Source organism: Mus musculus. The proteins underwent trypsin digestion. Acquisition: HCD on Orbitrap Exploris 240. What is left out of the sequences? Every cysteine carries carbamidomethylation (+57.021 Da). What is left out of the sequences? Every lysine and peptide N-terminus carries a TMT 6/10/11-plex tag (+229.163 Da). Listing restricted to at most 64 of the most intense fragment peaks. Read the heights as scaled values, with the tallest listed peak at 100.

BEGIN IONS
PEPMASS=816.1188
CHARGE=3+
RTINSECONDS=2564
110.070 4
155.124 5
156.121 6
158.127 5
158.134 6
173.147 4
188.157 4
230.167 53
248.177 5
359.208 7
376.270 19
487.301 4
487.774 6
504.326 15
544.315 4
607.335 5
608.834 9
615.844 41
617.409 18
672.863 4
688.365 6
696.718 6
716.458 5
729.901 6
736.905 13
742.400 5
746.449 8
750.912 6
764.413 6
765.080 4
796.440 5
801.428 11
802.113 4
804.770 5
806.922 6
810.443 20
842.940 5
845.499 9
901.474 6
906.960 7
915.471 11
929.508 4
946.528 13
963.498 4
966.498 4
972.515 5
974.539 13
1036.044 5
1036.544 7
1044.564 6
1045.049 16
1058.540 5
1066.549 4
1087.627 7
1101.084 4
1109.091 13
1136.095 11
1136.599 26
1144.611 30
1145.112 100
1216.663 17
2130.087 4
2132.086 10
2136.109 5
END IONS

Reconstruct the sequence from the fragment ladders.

With a charge of 3+, the precursor at m/z 816.1188 amounts to 2445.335 Da as a neutral molecule.

y series, read from the C-terminus, beginning at water plus a proton (19.018):
y1 376.270: +357.252 = K(+229.16)
y2 504.326: +128.056 = Q
y3 617.409: +113.083 = L/I
y4 746.449: +129.040 = E
y6 946.528: +200.079 = possibly A + E
From the final y ion to the whole peptide (MH+): 1499.81 = unidentified residues

b-ion series, N-terminus onward, starting at 1.007 (a proton):
b1 359.208: +358.201 = E with the terminal +229.16
b2 716.458: +357.250 = K(+229.16)
b3 845.499: +129.041 = E
b4 974.539: +129.040 = E
b5 1087.627: +113.088 = L/I
b6 1216.663: +129.036 = E

Between the cleavages of b 1216.663 and y 946.528, by the precursor mass: 284.16 = possibly Q + R

That gives EKEELE[284.16][200.079]ELQK; these steps do not settle the rest. Mass does not tell L from I, so L stands for either.

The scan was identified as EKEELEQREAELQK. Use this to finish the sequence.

The gap of 284.16 is QR, calculated 284.160.
The gap of 200.079 is EA, calculated 200.080.
The whole peptide comes to 2445.368 Da, against 2445.335 measured.

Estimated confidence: 99%
Labelled peaks: 230.167 [whole tag] | 359.208 [b1] | 376.270 [y1] | 487.301 [y2-NH3] | 487.774 [b4(2+)] | 504.326 [y2] | 544.315 [b5(2+)] | 607.335 [y8-NH3(2+)] | 608.834 [b6(2+)] | 615.844 [y8(2+)] | 617.409 [y3] | 672.863 [b7(2+)] | 696.718 [y13(3+)] | 716.458 [b2] | 736.905 [y10(2+)] | 742.400 [b8-NH3(2+)] | 746.449 [y4] | 750.912 [b8(2+)] | 801.428 [y11(2+)] | 806.922 [b9-NH3(2+)] | 810.443 [precursor-NH3(3+)] | 845.499 [b3] | 906.960 [b11-NH3(2+)] | 915.471 [b11(2+)] | 929.508 [y6-NH3] | 946.528 [y6] | 963.498 [b12-NH3(2+)] | 974.539 [b4] | 1036.044 [b13(2+)] | 1036.544 [b13(2+)+i] | 1044.564 [y13(2+)] | 1087.627 [b5] | 1216.663 [b6]